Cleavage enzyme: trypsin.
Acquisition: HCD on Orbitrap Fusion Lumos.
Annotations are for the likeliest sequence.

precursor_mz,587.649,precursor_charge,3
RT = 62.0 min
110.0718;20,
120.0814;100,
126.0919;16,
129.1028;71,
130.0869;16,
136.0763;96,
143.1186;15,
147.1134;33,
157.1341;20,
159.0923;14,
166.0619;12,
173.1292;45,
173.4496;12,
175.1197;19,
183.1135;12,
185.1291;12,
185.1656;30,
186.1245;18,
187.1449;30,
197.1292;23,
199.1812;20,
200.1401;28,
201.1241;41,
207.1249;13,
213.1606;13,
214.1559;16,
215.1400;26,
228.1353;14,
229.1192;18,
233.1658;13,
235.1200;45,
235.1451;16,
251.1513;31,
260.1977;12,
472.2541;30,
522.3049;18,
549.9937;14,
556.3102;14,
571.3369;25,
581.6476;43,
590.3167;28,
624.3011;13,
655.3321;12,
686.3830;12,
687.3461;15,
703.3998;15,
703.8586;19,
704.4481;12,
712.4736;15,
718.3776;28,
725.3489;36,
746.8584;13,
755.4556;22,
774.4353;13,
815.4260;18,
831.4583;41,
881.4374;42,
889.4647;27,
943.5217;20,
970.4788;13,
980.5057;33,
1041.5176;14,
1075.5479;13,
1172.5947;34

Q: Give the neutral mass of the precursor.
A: It comes to 1759.925 Da, via (m/z − 1.00728) × 3.

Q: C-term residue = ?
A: Residue: lysine (K).

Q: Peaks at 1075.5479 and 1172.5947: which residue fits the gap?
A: The interval measures 97.0468 and matches proline (P), residue mass 97.0528.

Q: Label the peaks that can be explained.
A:
y1: 147.1134
y5: 590.3167
y6: 703.3998
y7: 774.4353
y8: 889.4647
y9: 1075.5479
y10: 1172.5947
y11++: 655.3321
y12++: 703.8586
y1-H2O: 129.1028
y1-NH3: 130.0869
b5-H2O: 571.3369
b8-NH3: 970.4788
b9-NH3: 1041.5176
a2: 214.1559
parent-H2O+++: 581.6476
immonium H: 110.0718
immonium W: 159.0923

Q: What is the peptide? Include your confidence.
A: {"QLLPHPWDALDQTVK": "secure"}
Further peaks fit a co-eluting peptide: LHILNIIKETIPEAR [z=3] - y1 175.1197, b2 251.1513, y4 472.2541, y6 686.3830, b6 704.4481, y7 815.4260, y8 943.5217